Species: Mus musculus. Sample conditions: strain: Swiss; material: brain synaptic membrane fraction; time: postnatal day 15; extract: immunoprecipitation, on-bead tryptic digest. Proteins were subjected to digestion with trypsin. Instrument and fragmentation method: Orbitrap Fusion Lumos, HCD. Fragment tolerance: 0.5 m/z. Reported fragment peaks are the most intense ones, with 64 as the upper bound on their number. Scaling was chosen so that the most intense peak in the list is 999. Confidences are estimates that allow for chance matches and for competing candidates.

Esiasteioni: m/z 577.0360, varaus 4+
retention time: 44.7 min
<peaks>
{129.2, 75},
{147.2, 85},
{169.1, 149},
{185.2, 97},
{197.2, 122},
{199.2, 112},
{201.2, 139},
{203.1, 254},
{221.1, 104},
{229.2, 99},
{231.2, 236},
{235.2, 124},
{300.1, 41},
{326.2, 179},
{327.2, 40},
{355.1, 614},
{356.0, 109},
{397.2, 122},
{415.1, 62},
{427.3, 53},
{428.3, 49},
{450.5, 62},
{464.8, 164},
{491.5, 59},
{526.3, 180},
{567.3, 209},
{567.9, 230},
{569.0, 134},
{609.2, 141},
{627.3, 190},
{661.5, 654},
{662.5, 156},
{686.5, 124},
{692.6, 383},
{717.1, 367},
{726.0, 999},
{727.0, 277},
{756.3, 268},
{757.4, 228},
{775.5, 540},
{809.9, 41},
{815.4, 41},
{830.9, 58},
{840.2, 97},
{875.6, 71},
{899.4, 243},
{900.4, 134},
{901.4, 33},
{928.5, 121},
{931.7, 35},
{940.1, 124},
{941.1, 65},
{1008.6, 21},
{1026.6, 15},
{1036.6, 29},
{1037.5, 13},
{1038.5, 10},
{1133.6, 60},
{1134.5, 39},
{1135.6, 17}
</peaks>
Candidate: TEPVEAEVESTPHPQPLSTEK, probability 0.99
Mods: none; Chemical formula: C99H157N25O38; Calculated monoisotopic mass: 2304.1121 Da; Precursor mass error: +1.2 ppm; Intensity explained: 56%; Observed mass: 2304.115 Da; Residues the ladder does not order: T1-E2, P3-V4, S10-T11, P14-E20
Ion assignments: y1 (147.2), y8 (899.4), y8++ (450.5), y9 (1036.6), y10 (1133.6), y10++ (567.3), y12++ (661.5), y13++ (726.0), y14++ (775.5), y15++ (840.2), y16++ (875.6), y17++ (940.1), y19+++ (692.6), b2 (231.2), b4 (427.3), b6 (627.3), b7 (756.3), y1-H2O (129.2), y13-H2O++ (717.1), y15-H2O++ (830.9), a2 (203.1), a3 (300.1), y8 M+1 (900.4), y9 M+1 (1037.5), y10 M+1 (1134.5)